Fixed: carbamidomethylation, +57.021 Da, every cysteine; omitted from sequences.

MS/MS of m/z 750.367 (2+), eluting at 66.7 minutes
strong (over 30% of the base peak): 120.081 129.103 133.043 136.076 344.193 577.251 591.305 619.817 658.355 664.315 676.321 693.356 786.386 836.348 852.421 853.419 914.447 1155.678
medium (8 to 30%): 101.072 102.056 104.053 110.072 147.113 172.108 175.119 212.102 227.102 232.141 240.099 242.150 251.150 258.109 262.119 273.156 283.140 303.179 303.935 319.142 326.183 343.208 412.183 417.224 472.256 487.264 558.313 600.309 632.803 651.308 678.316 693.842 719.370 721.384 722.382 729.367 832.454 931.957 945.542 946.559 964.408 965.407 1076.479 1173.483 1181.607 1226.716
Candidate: (+43.01)-AFGPGLQGGNAGSPAR - leaning
Peak annotations:
mz,ion
175.119,y1
343.208,y3
487.264,y5
729.367,y8
786.386,y9
914.447,y10
1181.607,y13
591.305,y13^2+
619.817,y14^2+
693.356,y15^2+
262.119,b2
319.142,b3
326.183,y3-17
212.102,int(GPG)
101.072,imm(Q)
120.081,imm(F)

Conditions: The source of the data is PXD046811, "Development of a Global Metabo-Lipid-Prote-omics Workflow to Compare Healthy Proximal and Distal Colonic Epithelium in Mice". Material from Mus musculus was analysed. Conditions of this sample: genotype: wild type; health: healthy. The digesting enzyme was trypsin. Recorded with HCD fragmentation (instrument: Q Exactive HF-X).